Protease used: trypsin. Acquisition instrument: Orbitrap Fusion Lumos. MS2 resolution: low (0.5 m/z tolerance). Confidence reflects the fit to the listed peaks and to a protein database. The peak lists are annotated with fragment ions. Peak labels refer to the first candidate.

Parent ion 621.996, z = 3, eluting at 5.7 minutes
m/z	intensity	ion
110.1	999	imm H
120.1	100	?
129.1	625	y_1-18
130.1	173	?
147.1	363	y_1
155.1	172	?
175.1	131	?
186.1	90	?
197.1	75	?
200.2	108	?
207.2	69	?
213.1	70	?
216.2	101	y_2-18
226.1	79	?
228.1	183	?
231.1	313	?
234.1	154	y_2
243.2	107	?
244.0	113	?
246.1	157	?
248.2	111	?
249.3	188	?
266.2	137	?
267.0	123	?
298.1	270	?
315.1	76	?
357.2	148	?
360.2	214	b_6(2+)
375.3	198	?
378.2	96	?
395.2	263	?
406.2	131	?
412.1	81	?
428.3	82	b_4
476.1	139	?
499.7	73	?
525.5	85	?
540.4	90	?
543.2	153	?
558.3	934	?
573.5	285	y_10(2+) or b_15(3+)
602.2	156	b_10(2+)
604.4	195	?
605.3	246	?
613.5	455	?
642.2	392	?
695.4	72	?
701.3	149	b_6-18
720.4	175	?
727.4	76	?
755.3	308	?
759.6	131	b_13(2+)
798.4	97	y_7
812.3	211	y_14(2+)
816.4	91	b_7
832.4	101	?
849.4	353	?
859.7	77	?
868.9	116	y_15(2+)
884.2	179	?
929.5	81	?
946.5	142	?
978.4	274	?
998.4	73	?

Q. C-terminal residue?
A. Residue: lysine (K).

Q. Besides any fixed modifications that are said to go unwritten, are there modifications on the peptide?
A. Modifications to report: none.

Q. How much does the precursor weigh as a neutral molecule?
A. 1862.966 Da, calculated as (m/z − 1.00728) × 3.

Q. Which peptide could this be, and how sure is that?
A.
1. KLADQYPHLHNAELSK	99%

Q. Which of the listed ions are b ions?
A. b4, b6, b7, b10 and b13.

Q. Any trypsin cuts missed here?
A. 1: after K1.

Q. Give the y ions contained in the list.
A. y1, y2, y7, y14 and y15.

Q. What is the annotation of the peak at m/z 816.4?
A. m/z 816.4, ion b_7, the first 7 residues (KLADQYP), charge 1+.